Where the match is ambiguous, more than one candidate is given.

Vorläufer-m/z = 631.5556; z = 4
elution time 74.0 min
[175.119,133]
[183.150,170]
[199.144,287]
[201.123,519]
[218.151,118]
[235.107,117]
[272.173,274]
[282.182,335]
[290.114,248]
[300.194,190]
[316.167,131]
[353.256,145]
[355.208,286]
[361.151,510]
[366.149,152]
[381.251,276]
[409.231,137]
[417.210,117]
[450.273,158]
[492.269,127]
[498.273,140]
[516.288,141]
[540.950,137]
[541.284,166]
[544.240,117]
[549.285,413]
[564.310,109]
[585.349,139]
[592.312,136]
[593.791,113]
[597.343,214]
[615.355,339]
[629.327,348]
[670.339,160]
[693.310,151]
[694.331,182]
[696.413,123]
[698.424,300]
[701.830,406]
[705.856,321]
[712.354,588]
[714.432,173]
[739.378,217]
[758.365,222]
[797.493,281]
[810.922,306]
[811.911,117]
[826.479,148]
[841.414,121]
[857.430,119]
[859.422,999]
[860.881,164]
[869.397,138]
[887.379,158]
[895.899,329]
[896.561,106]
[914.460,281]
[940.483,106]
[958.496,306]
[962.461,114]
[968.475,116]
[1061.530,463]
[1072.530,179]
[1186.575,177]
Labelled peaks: y1 175.119; y2 272.173; y6 869.397; y7 968.475; y11++ 705.856; y17++ 1072.530
Sequence: ESYETFISRLEEAVYRM(ox)MPR
Chance of being right: 50%
Runners-up: ESYETFISRLEEAVYRMM(ox)PR (prob. 40%)
Protein match: BC005685 protein (BC005685, Q99J11)
Residues: 237-256
Neutral mass: 2522.193 Da

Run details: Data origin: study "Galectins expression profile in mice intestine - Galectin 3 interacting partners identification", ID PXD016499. Species sampled: Mus musculus. Sample conditions: strain: C57BL/6; material: jejunum enterocytes. enzyme=trypsin. Frag. method: HCD.